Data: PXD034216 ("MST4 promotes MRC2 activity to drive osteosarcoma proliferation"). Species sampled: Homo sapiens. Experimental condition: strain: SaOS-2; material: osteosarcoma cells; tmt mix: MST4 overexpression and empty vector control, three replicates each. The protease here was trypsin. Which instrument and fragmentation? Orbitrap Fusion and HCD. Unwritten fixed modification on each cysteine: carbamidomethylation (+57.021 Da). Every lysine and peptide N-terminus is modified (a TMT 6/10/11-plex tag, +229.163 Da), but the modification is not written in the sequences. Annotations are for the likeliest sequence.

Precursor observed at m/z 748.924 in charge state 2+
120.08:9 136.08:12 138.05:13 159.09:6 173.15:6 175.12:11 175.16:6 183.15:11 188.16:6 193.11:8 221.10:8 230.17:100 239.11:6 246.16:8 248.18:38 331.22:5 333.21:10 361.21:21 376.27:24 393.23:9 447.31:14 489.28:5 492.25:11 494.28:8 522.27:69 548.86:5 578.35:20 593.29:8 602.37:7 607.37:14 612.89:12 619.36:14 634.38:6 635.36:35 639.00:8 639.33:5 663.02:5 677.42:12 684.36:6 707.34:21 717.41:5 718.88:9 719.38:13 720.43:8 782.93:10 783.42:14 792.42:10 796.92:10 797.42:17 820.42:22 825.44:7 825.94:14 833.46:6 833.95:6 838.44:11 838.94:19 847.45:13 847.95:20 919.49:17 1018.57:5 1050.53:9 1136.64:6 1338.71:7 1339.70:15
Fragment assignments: y1 at 376.27, y2 at 447.31, y3 at 578.35, y4 at 677.42, y8 at 1136.64, b1 at 361.21, b2 at 492.25, b3 at 593.29, b4 at 707.34, b5 at 820.42, b6 at 919.49, b7 at 1050.53, a1 at 333.21, cleaved tag at 230.17
Suggested sequence: MMTNLVMAK [99%]
PTMs: only the fixed ones
Formula: C59[13C]8H119N13[15N]2O16S3
Calculated mass: 1495.8330 Da
Bond coverage: 8 of 8
Neutral mass: 1495.833 Da
Residues whose order the peaks leave open: none